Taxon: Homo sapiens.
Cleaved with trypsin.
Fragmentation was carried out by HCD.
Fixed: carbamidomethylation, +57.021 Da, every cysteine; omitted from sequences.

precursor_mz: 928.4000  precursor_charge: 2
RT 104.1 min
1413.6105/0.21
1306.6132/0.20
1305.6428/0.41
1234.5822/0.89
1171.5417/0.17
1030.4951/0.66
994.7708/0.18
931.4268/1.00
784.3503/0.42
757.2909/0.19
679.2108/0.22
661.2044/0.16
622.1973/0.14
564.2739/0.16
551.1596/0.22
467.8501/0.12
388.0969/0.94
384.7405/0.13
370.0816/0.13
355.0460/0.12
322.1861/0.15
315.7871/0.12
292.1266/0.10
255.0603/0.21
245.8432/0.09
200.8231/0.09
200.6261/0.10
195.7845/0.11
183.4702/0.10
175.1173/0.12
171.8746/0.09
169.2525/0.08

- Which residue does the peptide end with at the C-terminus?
  R = arginine.

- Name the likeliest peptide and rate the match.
  [Acetyl]-DDDYAGFVFGYQSSSR (confidence 0.90)

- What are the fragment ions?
  - y1, 175.1173
- y5, 564.2739
- y7, 784.3503
- y8, 931.4268
- y9, 1030.4951
- y11, 1234.5822
- y12, 1305.6428
- b3, 388.0969
- b4, 551.1596
- b5, 622.1973
- b6, 679.2108
- b2-H2O, 255.0603
- b3-H2O, 370.0816
- b6-H2O, 661.2044
- YQ internal, 292.1266

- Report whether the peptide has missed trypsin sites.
  There are none.

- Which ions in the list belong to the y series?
  y1, y5, y7, y8, y9, y11 and y12.

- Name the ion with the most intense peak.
  The peak at m/z 931.4268 is y8: the last 8 residues (FGYQSSSR), charge 1+.

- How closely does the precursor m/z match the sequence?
  By calculation the m/z is 928.3921, which means an error of +8.5 ppm.